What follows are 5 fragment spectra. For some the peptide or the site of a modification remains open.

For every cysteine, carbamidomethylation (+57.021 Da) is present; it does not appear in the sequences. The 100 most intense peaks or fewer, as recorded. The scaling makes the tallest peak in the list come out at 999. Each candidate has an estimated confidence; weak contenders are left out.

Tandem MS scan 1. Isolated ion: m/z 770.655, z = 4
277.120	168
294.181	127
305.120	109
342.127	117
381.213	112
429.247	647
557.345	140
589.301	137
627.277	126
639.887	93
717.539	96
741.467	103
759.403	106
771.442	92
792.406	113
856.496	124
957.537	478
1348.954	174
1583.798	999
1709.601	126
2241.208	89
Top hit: AIFEQLGVEPTPTIPDEWVTDAIKPGQK
P(correct): 90%
Matched peaks: 277.120 (int(FE)) | 429.247 (y4) | 557.345 (y5) | 589.301 (b5) | 627.277 (int(PDEWV)) | 741.467 (y7) | 759.403 (b7) | 792.406 (y14^2) | 856.496 (y8) | 957.537 (y9) | 1583.798 (y14)

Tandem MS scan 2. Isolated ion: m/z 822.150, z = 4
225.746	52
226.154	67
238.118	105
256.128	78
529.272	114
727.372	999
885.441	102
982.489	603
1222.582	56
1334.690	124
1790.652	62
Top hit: LGTASPKPSEESGSSTKPEGSSTTPSAPTPEQR
P(correct): 60%
Matched peaks: 226.154 (int(PK)) | 238.118 (int(ASP-18)) | 256.128 (int(ASP)) | 529.272 (y4) | 727.372 (y6) | 885.441 (y8) | 982.489 (y9)

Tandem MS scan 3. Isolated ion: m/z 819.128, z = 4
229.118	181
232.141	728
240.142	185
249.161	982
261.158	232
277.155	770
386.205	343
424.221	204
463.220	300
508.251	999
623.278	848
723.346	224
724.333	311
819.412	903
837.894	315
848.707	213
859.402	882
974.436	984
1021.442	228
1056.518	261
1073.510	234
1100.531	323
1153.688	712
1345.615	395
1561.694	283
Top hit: YLFADNAGEGVDAYIIDTGTNVDHVDFEGR
P(correct): 90%
Matched peaks: 229.118 (int(ID)) | 232.141 (y2) | 249.161 (a2) | 261.158 (int(LF)) | 277.155 (b2) | 424.221 (b3) | 463.220 (int(DAYI)) | 508.251 (y4) | 623.278 (y5) | 724.333 (b6) | 837.894 (y15^2) | 859.402 (y7) | 974.436 (y8) | 1021.442 (b10-17) | 1073.510 (y9) | 1345.615 (y12) | 1561.694 (y14)

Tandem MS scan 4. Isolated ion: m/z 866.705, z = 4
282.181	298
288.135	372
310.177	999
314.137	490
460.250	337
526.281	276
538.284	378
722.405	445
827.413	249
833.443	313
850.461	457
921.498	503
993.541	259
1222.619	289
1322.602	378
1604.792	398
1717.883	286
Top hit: PTREEITYFGAGPALLPTDVLETAAQALIDYK
P(correct): 60%
Matched peaks: 282.181 (int(PAL)) | 310.177 (y2) | 526.281 (int(PTDVL)) | 538.284 (y4) | 722.405 (y6) | 827.413 (b7) | 833.443 (y7-17) | 850.461 (y7) | 921.498 (y8) | 1222.619 (y11)

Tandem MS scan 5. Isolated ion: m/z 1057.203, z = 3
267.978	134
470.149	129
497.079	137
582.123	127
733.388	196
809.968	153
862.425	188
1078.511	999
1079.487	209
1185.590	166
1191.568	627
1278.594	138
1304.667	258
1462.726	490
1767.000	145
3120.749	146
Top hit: VVTSGGVSAGIDAALYM(+15.99)VSALISEESATEVAR
P(correct): 60%
Matched peaks: 733.388 (y7) | 862.425 (y8) | 1078.511 (y10) | 1185.590 (b14) | 1191.568 (y11) | 1304.667 (y12) | 1462.726 (y14)

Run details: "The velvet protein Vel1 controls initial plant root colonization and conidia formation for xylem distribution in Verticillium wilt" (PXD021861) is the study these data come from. The sample was obtained from Verticillium dahliae JR2. The sample: strain: JR2; material: mycelium; medium: potato dextrose medium; time: 72 h growth; extract: GFP-Trap affinity pull-down. The protease here was trypsin. The experiment used Q Exactive HF as its mass spectrometer. Charge deconvolution was applied to those fragments whose charge was readable.